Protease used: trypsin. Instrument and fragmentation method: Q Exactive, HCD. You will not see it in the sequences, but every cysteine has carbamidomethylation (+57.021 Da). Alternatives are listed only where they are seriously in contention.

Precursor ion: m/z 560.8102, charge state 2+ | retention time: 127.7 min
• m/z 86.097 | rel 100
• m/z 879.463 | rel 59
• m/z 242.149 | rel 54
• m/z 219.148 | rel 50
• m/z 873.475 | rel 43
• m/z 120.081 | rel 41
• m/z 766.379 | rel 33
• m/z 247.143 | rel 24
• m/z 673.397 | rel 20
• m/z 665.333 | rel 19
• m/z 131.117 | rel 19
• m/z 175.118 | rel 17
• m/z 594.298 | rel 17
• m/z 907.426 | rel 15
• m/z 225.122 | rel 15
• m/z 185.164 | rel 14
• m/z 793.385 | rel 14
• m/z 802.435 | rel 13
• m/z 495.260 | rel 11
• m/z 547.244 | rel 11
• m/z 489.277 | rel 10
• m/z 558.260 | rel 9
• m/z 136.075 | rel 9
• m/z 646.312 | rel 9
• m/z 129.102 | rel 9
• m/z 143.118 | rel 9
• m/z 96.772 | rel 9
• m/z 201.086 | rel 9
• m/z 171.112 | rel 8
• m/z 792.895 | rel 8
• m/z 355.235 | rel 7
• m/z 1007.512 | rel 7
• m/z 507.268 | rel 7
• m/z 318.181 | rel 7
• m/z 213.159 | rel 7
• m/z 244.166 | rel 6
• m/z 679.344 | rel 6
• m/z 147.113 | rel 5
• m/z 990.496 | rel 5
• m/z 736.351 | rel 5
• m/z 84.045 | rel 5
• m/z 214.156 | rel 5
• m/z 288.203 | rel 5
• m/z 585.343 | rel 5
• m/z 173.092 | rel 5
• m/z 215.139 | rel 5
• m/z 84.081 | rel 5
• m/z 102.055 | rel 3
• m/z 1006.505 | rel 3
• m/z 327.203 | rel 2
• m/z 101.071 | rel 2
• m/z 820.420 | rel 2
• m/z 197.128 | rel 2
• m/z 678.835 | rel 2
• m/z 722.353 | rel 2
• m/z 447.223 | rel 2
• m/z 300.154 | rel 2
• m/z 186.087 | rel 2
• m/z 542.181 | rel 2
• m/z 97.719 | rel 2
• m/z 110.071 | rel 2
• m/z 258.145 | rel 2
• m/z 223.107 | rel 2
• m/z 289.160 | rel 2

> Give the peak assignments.
ion	m/z
y1 +R	175.118
y5	507.268
y6 +S	594.298
y7 +A	665.333
y8 +T	766.379
y9 +L	879.463
y10 +Q	1007.512
b2 +IQ	242.149
b3 +L	355.235
y10-NH3	990.496
y10-H2O^2	495.260
b2-NH3	225.122
a2	214.156
int TA	173.092
int GGA	186.087
int LT-H2O	197.128
int LT	215.139
imm. Q-NH3	84.045
imm. L/I	86.097
imm. Q	101.071
imm. F	120.081

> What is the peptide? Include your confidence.
IQLTASGGAFR [99%]
Likely interfering peptide: FVAELATVNR/2 at m/z 560.31, with b2 247.143, y2 289.160, b3 318.181, b4 447.223, y4 489.277, y6 673.397, y7 802.435, y8 873.475